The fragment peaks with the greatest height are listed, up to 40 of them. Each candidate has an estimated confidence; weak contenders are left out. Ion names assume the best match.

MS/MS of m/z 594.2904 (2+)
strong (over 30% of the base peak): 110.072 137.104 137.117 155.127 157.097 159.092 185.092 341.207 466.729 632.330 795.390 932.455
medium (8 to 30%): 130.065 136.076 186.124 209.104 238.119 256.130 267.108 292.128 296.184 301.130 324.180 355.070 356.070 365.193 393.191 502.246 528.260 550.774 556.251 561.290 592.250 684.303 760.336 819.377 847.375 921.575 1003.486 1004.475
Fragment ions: [(110.072, "imm. H"), (136.076, "imm. Y"), (137.117, "y1-H2O"), (155.127, "y1"), (157.097, "a2"), (159.092, "imm. W"), (185.092, "b2"), (209.104, "internal AH"), (238.119, "b3-H2O"), (256.130, "b3"), (292.128, "internal YAG"), (301.130, "internal HY"), (324.180, "y2-NH3"), (341.207, "y2"), (365.193, "a4"), (393.191, "b4"), (466.729, "y7^2"), (502.246, "y8^2"), (528.260, "a5"), (550.774, "y9^2"), (556.251, "b5"), (561.290, "y4"), (632.330, "y5"), (684.303, "b7"), (795.390, "y6"), (819.377, "a8"), (847.375, "b8"), (932.455, "y7"), (1003.486, "y8")]
Likeliest peptide: SPAHYAGYWK(+8.01)
Confidence: 99%
Other possibilities: n/a
Modifications: a heavy SILAC label on K10
Formula: C51[13C]6H74N12[15N]2O14
Calculated monoisotopic mass: 1186.5651 Da
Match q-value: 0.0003
Protein: Enoyl-CoA delta isomerase 1, mitochondrial (ECI1, P42126)
Residues: 117-126
Neutral mass: 1186.566 Da
Order not fixed by the main ion series: none

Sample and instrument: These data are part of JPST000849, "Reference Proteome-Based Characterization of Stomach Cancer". The sample under study is from Homo sapiens. Gastric cancer cell lysates mixed with a heavy SILAC-labelled reference proteome, digested, peptides fractionated, and fractions analysed by LC-MS/MS on a Q Exactive. Proteolytic enzyme: trypsin. Spectra were acquired by HCD fragmentation; the instrument was Q Exactive.